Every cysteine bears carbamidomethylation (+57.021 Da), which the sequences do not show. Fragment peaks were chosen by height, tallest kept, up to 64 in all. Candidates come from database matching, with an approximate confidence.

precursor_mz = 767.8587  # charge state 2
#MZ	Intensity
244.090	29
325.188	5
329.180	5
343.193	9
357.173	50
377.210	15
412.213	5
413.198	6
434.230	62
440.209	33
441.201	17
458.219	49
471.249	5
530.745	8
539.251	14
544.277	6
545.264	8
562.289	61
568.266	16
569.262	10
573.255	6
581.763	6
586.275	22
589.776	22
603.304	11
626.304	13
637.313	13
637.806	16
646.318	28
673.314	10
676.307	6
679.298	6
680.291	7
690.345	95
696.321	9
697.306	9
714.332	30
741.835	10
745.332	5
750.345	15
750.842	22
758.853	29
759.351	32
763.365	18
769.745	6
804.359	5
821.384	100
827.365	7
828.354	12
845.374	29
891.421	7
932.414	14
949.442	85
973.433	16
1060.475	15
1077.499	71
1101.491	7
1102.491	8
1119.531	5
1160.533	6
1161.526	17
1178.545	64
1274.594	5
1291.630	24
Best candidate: DQLTQQMQQGTTR - 99%
Molecular formula: C60H103N21O24S
Theoretical neutral mass: 1533.7206 Da
Explained intensity: 86%
Bond coverage: 9 of 12
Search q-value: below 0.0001
Measured neutral mass: 1533.703 Da
Peak assignments: [(244.090, "b2"), (329.180, "a3"), (343.193, "internal QLT"), (357.173, "b3"), (377.210, "y3"), (434.230, "y4"), (440.209, "b4-18"), (458.219, "b4"), (471.249, "internal QLTQ"), (539.251, "y9^2"), (544.277, "y5-18"), (545.264, "y5-17"), (562.289, "y5"), (568.266, "b5-18"), (586.275, "b5"), (589.776, "y10^2"), (637.313, "y11-18^2"), (637.806, "y11-17^2"), (646.318, "y11^2"), (673.314, "y6-17"), (690.345, "y6"), (696.321, "b6-18"), (697.306, "b6-17"), (714.332, "b6"), (758.853, "precursor-18^2"), (759.351, "precursor-17^2"), (804.359, "y7-17"), (821.384, "y7"), (827.365, "b7-18"), (828.354, "b7-17"), (845.374, "b7"), (932.414, "y8-17"), (949.442, "y8"), (973.433, "b8"), (1060.475, "y9-17"), (1077.499, "y9"), (1101.491, "b9"), (1102.491, "b9 isotope"), (1160.533, "y10-18"), (1161.526, "y10-17"), (1178.545, "y10"), (1274.594, "y11-17"), (1291.630, "y11")]

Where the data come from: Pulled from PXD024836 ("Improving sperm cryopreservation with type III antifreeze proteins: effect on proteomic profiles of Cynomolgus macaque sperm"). Sample conditions: organism: Macaca fascicularis; material: sperm. Digestion protease: trypsin. Tandem mass spectra were obtained on timsTOF Pro.